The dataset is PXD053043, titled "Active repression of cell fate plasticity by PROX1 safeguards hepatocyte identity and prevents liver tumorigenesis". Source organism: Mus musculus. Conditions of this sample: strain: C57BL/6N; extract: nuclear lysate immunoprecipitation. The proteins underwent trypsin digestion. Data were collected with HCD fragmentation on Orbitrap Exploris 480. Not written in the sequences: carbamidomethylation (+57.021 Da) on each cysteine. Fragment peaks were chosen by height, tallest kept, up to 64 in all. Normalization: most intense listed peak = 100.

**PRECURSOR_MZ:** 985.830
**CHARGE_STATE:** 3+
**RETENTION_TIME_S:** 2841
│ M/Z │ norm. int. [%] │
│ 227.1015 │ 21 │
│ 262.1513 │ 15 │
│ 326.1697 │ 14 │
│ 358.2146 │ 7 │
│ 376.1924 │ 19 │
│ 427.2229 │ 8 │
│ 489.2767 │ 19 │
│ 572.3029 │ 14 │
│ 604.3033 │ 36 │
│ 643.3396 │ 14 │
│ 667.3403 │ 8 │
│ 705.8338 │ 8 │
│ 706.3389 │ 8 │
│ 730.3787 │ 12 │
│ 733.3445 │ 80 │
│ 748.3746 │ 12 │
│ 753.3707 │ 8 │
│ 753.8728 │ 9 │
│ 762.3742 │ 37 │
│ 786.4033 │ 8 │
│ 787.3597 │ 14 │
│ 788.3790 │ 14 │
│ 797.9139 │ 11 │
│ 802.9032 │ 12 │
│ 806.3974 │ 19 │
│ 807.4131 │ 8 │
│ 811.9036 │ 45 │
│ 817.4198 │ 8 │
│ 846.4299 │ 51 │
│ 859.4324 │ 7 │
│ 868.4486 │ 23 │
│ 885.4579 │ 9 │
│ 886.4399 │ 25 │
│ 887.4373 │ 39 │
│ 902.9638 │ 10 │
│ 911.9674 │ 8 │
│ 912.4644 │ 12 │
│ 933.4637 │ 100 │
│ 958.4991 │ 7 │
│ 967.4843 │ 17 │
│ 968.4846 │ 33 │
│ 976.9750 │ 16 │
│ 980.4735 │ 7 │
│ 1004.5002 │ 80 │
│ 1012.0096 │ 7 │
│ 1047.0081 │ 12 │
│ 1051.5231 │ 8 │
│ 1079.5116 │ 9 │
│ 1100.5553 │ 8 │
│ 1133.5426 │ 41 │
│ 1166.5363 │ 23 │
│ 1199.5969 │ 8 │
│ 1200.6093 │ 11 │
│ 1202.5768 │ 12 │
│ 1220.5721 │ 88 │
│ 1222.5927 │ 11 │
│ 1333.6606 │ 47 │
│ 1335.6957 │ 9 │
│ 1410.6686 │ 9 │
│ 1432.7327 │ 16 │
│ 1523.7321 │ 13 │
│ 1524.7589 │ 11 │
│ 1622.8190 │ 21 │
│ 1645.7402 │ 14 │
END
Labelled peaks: y2 +SR = 262.15 | y3 +N = 376.19 | y4 +L = 489.28 | y5 +D = 604.30 | y6 +E = 733.34 | y7 +L = 846.43 | y8 +S = 933.46 | y9 +A = 1004.50 | y10 +E = 1133.54 | y11 +S = 1220.57 | y12 +L = 1333.66 | y12(2+) = 667.34 | y13 +V = 1432.73 | b5 = 572.30 | b6 +A = 643.34 | b7 +Y = 806.40 | b10 +SDA = 1079.51 | b11 +S = 1166.54 | b13 +PF = 1410.67 | b13(2+) = 705.83 | b14 +L = 1523.73 | b14(2+) = 762.37 | b15 +V = 1622.82 | b15(2+) = 811.90 | b16(2+) +L = 868.45 | b17(2+) +S = 911.97 | b19(2+) +EA = 1012.01 | y11-H2O = 1202.58 | b7-H2O = 788.38 | b14-H2O(2+) = 753.37 | b14-NH3(2+) = 753.87 | b15-H2O(2+) = 802.90 | b16-H2O(2+) = 859.43 | b17-H2O(2+) = 902.96 | b18-H2O(2+) = 967.48 | b20-NH3(2+) = 1047.01 | int. PFL = 358.21 | b13(2+) M+1 = 706.34 | b17(2+) M+1 = 912.46
Best hit: TKDQVAYSDASPFLVLSEASLEDLNSR
Match confidence: firm
Calculated mass: 2954.4509 Da
Bonds covered: 18 of 26
Protein: Mitochondrial amidoxime-reducing component 1 (Mtarc1, Q9CW42)
Location: 204-230
Organism: Mus musculus
Precursor neutral mass: 2954.468 Da
Residues the ladder does not order: T1-V5, S8-A10, P12-F13, S26-R27